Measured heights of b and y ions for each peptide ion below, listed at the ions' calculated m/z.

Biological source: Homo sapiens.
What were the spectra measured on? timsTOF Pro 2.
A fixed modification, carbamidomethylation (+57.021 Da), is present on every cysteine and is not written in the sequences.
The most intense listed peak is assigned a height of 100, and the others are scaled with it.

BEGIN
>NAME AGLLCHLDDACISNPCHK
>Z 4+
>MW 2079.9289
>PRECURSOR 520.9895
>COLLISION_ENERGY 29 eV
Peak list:
371.669[100] = y6^2+,
508.226[85] = y8^2+,
533.753[90] = b10^2+,
541.255[97] = y4,
601.258[75] = y10^2+,
655.298[72] = y5,
715.314[66] = y12^2+,
742.330[78] = y6,
783.843[77] = y13^2+,
855.414[95] = y7,
995.461[89] = b9,
1015.445[75] = y8,
1066.499[58] = b10,
1316.536[66] = y11
END

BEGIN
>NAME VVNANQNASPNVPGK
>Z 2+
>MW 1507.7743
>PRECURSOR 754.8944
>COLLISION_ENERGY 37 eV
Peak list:
301.187[100] = y3,
313.187[76] = b3,
384.224[45] = b4,
498.267[29] = b5,
611.351[63] = y6,
626.326[49] = b6,
698.383[36] = y7,
740.369[65] = b7,
769.420[39] = y8,
811.406[41] = b8,
883.463[29] = y9,
898.438[11] = b9,
995.490[37] = b10,
1109.533[41] = b11,
1125.565[65] = y11,
1196.602[66] = y12,
1208.602[48] = b12
END

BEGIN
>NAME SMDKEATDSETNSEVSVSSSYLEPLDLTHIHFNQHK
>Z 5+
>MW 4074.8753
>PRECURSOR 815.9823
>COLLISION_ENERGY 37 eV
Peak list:
284.172[79] = y2,
526.273[100] = y4,
591.244[61] = b5,
598.243[11] = b11^2+,
662.281[51] = b6,
695.355[49] = y11^2+,
698.780[35] = b13^2+,
800.423[5] = y13^2+,
810.401[54] = y6,
864.944[64] = y14^2+,
878.356[56] = b8,
1060.544[21] = y8,
1094.431[38] = b10,
1117.966[72] = b21^2+,
1309.521[4] = b12
END

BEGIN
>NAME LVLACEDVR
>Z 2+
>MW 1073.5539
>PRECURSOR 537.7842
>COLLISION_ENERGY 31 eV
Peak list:
274.187[31] = y2,
326.244[23] = b3,
389.214[26] = y3,
397.281[31] = b4,
518.257[19] = y4,
678.288[40] = y5,
749.325[52] = y6,
862.409[100] = y7,
900.450[8] = b8,
961.477[18] = y8
END

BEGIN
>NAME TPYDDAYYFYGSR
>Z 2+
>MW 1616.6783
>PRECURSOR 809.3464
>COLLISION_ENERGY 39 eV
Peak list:
319.172[63] = y3,
482.236[68] = y4,
592.225[100] = b5,
629.304[61] = y5,
663.262[97] = b6,
792.367[70] = y6,
826.325[37] = b7,
955.431[73] = y7,
1026.468[45] = y8,
1356.542[58] = b11
END

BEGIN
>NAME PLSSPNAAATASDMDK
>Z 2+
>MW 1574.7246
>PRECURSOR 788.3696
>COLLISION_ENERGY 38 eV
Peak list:
211.144[60] = b2,
298.176[100] = b3,
385.208[72] = b4,
595.239[75] = y5,
667.341[66] = b7,
738.378[63] = b8,
767.324[71] = y7,
809.415[43] = b9,
838.361[38] = y8,
909.398[69] = y9,
980.435[53] = y10,
1191.531[46] = y12,
1278.563[26] = y13,
1365.595[42] = y14
END

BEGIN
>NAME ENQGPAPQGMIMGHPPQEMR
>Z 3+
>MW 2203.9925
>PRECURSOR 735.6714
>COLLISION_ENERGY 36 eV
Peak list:
244.093[51] = b2,
429.173[4] = b4,
541.747[42] = y9^2+,
597.263[16] = b6,
598.289[49] = y10^2+,
660.313[38] = y5,
692.320[68] = y12^2+,
694.315[44] = b7,
756.349[89] = y13^2+,
757.366[42] = y6,
804.876[100] = y14^2+,
840.394[43] = y15^2+,
888.921[40] = y16^2+,
917.431[36] = y17^2+,
981.461[8] = y18^2+,
1082.487[58] = y9
END

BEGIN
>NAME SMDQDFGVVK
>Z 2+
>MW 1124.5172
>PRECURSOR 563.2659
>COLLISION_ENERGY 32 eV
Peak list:
219.080[14] = b2,
246.181[24] = y2,
334.107[11] = b3,
345.250[15] = y3,
402.271[30] = y4,
462.165[14] = b4,
549.340[33] = y5,
577.192[10] = b5,
664.366[43] = y6,
724.261[12] = b6,
781.282[14] = b7,
792.425[21] = y7,
880.351[10] = b8,
907.452[100] = y8,
1038.492[7] = y9
END

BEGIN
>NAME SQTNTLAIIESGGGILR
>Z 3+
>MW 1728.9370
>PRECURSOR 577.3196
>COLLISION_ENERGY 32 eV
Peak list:
515.330[75] = y5,
532.236[48] = b5,
572.352[100] = y6,
645.320[67] = b6,
659.383[41] = y7,
716.357[52] = b7,
788.426[78] = y8,
829.441[24] = b8,
901.510[68] = y9,
942.525[30] = b9,
1014.594[32] = y10
END

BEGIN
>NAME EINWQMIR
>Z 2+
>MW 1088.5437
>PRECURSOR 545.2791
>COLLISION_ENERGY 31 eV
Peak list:
288.203[62] = y2,
357.177[100] = b3,
419.243[63] = y3,
547.302[58] = y4,
733.381[91] = y5,
847.424[93] = y6
END

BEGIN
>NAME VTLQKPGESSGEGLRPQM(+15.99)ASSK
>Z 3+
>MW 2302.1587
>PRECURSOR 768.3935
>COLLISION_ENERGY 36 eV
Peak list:
442.266[25] = b4,
514.275[60] = b10^2+,
539.249[43] = y5,
545.787[50] = y10^2+,
570.361[34] = b5,
667.308[34] = y6,
667.414[39] = b6,
770.410[100] = b15^2+,
818.883[31] = y16^2+,
867.410[50] = y17^2+,
931.457[56] = y18^2+,
956.483[49] = b18^2+,
1276.631[22] = y12
END

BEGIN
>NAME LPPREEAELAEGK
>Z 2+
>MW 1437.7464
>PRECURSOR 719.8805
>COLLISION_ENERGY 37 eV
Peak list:
204.134[100] = y2,
333.177[62] = y3,
404.214[58] = y4,
646.341[38] = y6,
717.378[31] = y7,
722.383[5] = b6,
922.463[61] = b8,
1035.547[41] = b9,
1106.584[42] = b10,
1235.627[48] = b11
END

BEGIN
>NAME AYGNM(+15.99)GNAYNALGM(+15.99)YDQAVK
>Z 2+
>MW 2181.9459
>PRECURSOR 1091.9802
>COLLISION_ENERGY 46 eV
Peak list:
445.277[100] = y4,
723.367[66] = y6,
927.424[58] = y8,
1040.508[33] = y9,
1072.415[59] = b10,
1143.452[17] = b11
END